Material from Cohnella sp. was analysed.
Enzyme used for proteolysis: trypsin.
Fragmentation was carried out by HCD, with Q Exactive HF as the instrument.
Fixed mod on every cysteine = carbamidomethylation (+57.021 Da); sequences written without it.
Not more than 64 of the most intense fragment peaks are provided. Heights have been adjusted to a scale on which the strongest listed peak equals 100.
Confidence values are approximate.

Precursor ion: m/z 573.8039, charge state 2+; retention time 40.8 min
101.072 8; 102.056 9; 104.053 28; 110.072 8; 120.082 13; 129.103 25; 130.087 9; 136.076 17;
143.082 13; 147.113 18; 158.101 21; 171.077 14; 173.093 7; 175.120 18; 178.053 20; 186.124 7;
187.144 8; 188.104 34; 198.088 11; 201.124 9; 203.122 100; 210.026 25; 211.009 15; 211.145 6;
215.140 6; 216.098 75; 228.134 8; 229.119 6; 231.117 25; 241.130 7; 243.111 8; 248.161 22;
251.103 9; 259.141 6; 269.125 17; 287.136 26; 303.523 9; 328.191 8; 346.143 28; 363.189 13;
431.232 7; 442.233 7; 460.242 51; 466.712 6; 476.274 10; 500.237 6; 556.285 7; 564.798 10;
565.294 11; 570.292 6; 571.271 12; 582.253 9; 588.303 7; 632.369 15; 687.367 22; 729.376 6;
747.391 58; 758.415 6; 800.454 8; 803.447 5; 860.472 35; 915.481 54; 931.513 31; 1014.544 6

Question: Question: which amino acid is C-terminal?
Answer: K (lysine).

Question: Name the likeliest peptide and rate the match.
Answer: NTALN(+0.98)GVLDTK
Conf.: 0.99
Other candidates: none

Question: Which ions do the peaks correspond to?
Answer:
mz,ion
129.103,y1-H2O
130.087,y1-NH3
147.113,y1
188.104,a2
198.088,b2-H2O
216.098,b2
248.161,y2
259.141,a3
269.125,b3-H2O
287.136,b3
363.189,y3
476.274,y4
564.798,prec-H2O++
565.294,prec-NH3++
632.369,y6
729.376,y7-H2O
747.391,y7
860.472,y8
931.513,y9
1014.544,y10-H2O

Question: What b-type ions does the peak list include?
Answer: b2 and b3.

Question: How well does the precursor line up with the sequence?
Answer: The m/z should be 573.8037 in theory, so the error is +0.4 ppm.